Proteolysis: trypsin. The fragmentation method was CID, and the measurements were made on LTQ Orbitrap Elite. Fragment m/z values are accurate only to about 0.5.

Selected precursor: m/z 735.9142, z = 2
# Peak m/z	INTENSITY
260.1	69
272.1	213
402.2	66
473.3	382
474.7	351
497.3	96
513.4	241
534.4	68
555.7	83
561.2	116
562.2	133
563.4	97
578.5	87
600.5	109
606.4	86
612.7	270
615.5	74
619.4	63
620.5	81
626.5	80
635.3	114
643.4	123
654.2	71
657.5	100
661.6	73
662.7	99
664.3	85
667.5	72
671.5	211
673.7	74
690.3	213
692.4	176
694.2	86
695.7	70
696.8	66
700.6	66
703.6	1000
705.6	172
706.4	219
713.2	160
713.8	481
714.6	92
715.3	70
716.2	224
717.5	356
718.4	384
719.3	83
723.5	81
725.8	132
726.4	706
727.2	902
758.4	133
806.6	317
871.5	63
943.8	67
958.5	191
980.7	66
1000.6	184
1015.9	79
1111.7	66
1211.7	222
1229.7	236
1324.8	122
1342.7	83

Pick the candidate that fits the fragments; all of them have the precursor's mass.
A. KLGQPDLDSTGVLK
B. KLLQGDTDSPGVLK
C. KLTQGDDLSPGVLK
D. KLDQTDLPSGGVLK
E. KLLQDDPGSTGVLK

C, that is, KLTQGDDLSPGVLK. The b and y ions that match come to 11 for A, 14 for B, 18 for C, 11 for D and 12 for E.

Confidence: 99%
Ions assigned: 727.2 (prec-H2O^2+) | 513.4 (y5) | 1229.7 (y12) | 1211.7 (b12) | 958.5 (b9) | 1000.6 (y10) | 758.4 (b7) | 643.4 (b6) | 1324.8 (b13) | 600.5 (y6) | 606.4 (b12^2+ or y12-H2O^2+) | 1342.7 (y13) | 626.5 (b6-NH3) | 260.1 (y2) | 943.8 (y9) | 1111.7 (y11-NH3) | 871.5 (b8)